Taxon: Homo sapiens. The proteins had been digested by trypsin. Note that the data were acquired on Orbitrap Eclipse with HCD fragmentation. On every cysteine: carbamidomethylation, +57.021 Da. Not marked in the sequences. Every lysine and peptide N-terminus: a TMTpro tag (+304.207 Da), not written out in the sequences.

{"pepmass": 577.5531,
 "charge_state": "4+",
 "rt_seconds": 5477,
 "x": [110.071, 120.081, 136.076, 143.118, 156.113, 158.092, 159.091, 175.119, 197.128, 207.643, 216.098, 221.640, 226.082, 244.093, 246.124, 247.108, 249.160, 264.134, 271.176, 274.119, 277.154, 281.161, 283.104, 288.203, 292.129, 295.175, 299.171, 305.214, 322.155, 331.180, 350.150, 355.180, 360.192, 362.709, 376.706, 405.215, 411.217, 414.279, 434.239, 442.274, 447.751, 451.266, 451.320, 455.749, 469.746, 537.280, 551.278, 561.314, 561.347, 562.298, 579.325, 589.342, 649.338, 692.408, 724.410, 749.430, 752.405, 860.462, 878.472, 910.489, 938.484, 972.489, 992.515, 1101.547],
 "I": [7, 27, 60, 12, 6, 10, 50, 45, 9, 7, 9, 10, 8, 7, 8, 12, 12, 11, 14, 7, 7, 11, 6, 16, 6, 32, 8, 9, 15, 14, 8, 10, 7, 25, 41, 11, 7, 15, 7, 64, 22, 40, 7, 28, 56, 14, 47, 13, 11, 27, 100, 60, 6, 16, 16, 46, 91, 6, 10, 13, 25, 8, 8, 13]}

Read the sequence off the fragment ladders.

Neutral mass 2306.183 Da (precursor m/z 577.5531, 4+).

With water plus a proton (19.018) as the starting point, the y ladder from the C-terminus reads:
y1 175.119: +156.101 = R
y2 288.203: +113.084 = L/I
y3 451.266: +163.063 = Y
y4 579.325: +128.059 = Q
y5 692.408: +113.083 = L/I
y6 749.430: +57.022 = G
y7 878.472: +129.042 = E
y8 992.515: +114.043 = N
Final y -> MH+: 1314.68 = a gap of unknown composition

From the N-terminus, the b series, with one proton (1.007) as its origin:
b1 442.274: +441.267 = H with the terminal +304.21
b2 589.342: +147.068 = F
b3 752.405: +163.063 = Y
b4 938.484: +186.079 = W
b5 1101.547: +163.063 = Y

Joining the ladders at b 1101.547 and y 992.515: 214.14 = possibly L/I + T (order not shown)

These steps get as far as HFYWY{214.14}NEGLQYLR, leaving the gaps open. Each L may be isoleucine.

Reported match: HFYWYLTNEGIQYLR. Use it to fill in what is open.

214.14 = LT (calculated 214.132)
Its calculated mass is 2306.181 Da, and the precursor gives 2306.183.

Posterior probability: 99%
Matched peaks: 175.119 (y1); 288.203 (y2); 451.266 (y3); 579.325 (y4); 692.408 (y5); 749.430 (y6); 878.472 (y7); 992.515 (y8); 442.274 (b1); 221.640 (b1^2+); 589.342 (b2); 295.175 (b2^2+); 752.405 (b3); 376.706 (b3^2+); 938.484 (b4); 469.746 (b4^2+); 1101.547 (b5); 551.278 (b5^2+); 158.092 (y1-NH3); 271.176 (y2-NH3); 434.239 (y3-NH3); 561.314 (y4-H2O); 562.298 (y4-NH3); 860.462 (y7-H2O); 649.338 (b7-H2O^2+); 414.279 (a1); 561.347 (a2); 724.410 (a3); 910.489 (a4); 216.098 (int TN); 226.082 (int NE-H2O); 244.093 (int NE); 249.160 (int YL-CO); 264.134 (int QY-CO); 277.154 (int YL); 292.129 (int QY); 299.171 (int GIQ); 322.155 (int YW-CO); 350.150 (int YW); 405.215 (int IQY); 110.071 (imm H); 120.081 (imm F); 136.076 (imm Y); 159.091 (imm W); 305.214 (intact tag)